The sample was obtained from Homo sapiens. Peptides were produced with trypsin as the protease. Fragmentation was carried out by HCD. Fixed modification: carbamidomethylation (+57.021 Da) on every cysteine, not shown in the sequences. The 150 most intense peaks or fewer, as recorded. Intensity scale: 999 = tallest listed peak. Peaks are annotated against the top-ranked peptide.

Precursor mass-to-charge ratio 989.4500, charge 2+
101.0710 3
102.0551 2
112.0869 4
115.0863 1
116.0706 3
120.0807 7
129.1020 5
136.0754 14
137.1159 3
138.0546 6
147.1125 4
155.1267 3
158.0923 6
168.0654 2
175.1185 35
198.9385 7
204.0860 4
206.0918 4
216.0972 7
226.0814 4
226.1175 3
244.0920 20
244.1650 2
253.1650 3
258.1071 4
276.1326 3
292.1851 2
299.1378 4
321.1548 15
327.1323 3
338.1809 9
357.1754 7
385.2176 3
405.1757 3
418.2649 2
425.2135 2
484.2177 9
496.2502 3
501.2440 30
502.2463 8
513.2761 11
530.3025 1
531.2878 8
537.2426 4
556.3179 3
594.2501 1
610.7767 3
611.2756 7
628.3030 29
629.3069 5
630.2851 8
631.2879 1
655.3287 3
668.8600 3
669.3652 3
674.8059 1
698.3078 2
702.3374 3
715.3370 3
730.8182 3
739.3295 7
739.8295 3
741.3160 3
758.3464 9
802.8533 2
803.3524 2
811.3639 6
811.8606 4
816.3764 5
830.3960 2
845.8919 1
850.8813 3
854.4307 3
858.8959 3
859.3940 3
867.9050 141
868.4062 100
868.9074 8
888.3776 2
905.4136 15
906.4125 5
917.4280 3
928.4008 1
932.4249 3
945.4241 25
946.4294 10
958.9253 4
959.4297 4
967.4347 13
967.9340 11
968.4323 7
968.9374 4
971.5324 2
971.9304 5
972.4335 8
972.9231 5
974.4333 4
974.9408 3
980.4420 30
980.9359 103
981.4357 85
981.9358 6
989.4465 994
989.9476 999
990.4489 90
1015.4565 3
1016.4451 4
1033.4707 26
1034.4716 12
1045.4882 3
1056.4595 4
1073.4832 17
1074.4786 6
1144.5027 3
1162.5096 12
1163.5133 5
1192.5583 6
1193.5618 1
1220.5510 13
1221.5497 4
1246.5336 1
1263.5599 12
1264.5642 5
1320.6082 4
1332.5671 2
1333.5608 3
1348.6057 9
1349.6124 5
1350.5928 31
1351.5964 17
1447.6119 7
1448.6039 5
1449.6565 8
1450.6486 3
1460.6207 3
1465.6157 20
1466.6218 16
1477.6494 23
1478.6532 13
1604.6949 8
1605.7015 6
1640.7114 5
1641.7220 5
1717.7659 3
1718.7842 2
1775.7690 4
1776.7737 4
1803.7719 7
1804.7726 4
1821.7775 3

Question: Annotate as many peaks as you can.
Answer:
101.0710: immonium Q
102.0551: immonium E
112.0869: immonium R-NH3
120.0807: immonium F
136.0754: immonium Y
158.0923: y1-NH3
175.1185: y1
216.0972: a2
226.0814: b2-H2O
244.0920: b2
258.1071: internal EQ
276.1326: internal QF
299.1378: internal YY-CO
321.1548: y2-NH3
327.1323: internal YY
338.1809: y2
357.1754: b3
385.2176: internal LRD
405.1757: internal EQF
484.2177: y3-NH3
496.2502: b4-NH3
501.2440: y3
502.2463: y3 isotope
513.2761: b4
537.2426: b9 2+
610.7767: b10 2+
611.2756: b5-NH3
628.3030: b5
629.3069: b5 isotope
630.2851: y4
631.2879: y4 isotope
674.8059: b11 2+
698.3078: b6-NH3
715.3370: b6
730.8182: b12-NH3 2+
739.3295: b12 2+
739.8295: b12 2+ isotope
741.3160: y5-NH3
758.3464: y5
802.8533: y12-NH3 2+
803.3524: y12-NH3 2+ isotope
811.3639: y12 2+
811.8606: y12 2+ isotope
816.3764: b7
858.8959: y13-H2O 2+
859.3940: y13-H2O 2+ isotope
867.9050: y13 2+
868.4062: y13 2+ isotope
868.9074: y13 2+ 2nd isotope
888.3776: y6-NH3
905.4136: y6
906.4125: y6 isotope
917.4280: a8
928.4008: b8-NH3
932.4249: y14 2+
945.4241: b8
946.4294: b8 isotope
980.4420: precursor-H2O 2+
980.9359: precursor-NH3 2+
981.4357: precursor-NH3 2+ isotope
981.9358: precursor-NH3 2+ 2nd isotope
989.4465: precursor 2+
989.9476: precursor 2+ isotope
990.4489: precursor 2+ 2nd isotope
1015.4565: y7-H2O
1016.4451: y7-NH3
1033.4707: y7
1034.4716: y7 isotope
1045.4882: a9
1056.4595: b9-NH3
1073.4832: b9
1074.4786: b9 isotope
1144.5027: y8-H2O
1162.5096: y8
1163.5133: y8 isotope
1192.5583: a10
1193.5618: a10 isotope
1220.5510: b10
1221.5497: b10 isotope
1246.5336: y9-NH3
1263.5599: y9
1264.5642: y9 isotope
1320.6082: a11
1333.5608: y10-NH3
1348.6057: b11
1349.6124: b11 isotope
1350.5928: y10
1351.5964: y10 isotope
1447.6119: y11-H2O
1448.6039: y11-H2O isotope
1449.6565: a12
1450.6486: a12 isotope
1460.6207: b12-NH3
1465.6157: y11
1466.6218: y11 isotope
1477.6494: b12
1478.6532: b12 isotope
1604.6949: y12-NH3
1605.7015: y12-NH3 isotope
1640.7114: b13
1641.7220: b13 isotope
1717.7659: y13-NH3
1803.7719: b14
1804.7726: b14 isotope

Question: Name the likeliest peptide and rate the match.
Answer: {"NELRDSTEQFQEYYR": "almost certain, 99%"}